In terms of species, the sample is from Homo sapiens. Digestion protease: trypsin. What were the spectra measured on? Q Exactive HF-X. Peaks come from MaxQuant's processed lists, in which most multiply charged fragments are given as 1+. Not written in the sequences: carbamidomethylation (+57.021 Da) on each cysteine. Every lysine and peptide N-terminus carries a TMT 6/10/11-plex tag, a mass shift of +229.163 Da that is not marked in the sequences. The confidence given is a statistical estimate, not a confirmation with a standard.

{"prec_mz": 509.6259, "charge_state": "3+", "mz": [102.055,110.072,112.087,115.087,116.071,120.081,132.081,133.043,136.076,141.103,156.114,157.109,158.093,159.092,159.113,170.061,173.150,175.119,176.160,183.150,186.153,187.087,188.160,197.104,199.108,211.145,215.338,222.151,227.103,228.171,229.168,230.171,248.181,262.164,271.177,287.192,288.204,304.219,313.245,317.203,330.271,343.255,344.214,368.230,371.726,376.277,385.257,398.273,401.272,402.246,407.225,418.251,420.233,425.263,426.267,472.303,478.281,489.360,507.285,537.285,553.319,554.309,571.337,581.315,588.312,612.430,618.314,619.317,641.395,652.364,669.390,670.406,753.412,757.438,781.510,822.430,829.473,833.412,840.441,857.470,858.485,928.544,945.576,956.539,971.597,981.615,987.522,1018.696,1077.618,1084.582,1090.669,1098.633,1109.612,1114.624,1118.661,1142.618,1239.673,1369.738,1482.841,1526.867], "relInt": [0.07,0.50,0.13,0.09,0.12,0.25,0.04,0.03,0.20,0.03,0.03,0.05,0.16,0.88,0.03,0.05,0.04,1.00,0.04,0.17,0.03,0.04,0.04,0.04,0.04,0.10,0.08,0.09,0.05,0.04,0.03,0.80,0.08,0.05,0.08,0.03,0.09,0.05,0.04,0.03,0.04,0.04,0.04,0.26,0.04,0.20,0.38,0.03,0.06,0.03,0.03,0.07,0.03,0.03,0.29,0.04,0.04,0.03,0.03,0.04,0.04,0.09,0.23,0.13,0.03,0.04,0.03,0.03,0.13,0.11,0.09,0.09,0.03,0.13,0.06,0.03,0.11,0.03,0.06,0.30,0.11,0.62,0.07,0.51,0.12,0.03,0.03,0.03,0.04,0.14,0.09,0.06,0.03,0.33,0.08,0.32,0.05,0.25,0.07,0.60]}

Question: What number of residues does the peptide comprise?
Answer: It contains 11 residues.

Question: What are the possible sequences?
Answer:
1. GRPETSVWPLR (0.99)

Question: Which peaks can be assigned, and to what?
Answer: 175.119 y1 | 288.204 y2 | 385.257 y3 | 571.337 y4 | 670.406 y5 | 757.438 y6 | 858.485 y7 | 987.522 y8 | 1084.582 y9 | 287.192 b1 | 222.151 b2++ | 669.390 b4 | 857.470 b6 | 956.539 b7 | 1142.618 b8 | 1239.673 b9 | 157.109 y1-H2O | 158.093 y1-NH3 | 271.177 y2-NH3 | 368.230 y3-NH3 | 554.309 y4-NH3 | 426.267 b2-NH3 | 262.164 b3-NH3++ | 652.364 b4-NH3 | 753.412 b5-NH3 | 840.441 b6-NH3 | 420.233 b6-H2O++ | 641.395 a4 | 829.473 a6 | 928.544 a7 | 1114.624 a8 | 1526.867 parent | 183.150 int. PL-CO | 199.108 int. PE-CO | 211.145 int. PL | 227.103 int. PE | 102.055 imm E | 112.087 imm R-NH3 | 159.092 imm W | 230.171 cleaved tag

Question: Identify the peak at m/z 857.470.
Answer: The ion b6 gives the peak at m/z 857.470; it corresponds to the first 6 residues (GRPETS), charge 1+.

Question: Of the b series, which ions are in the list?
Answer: b1, b2, b4, b6, b7, b8 and b9.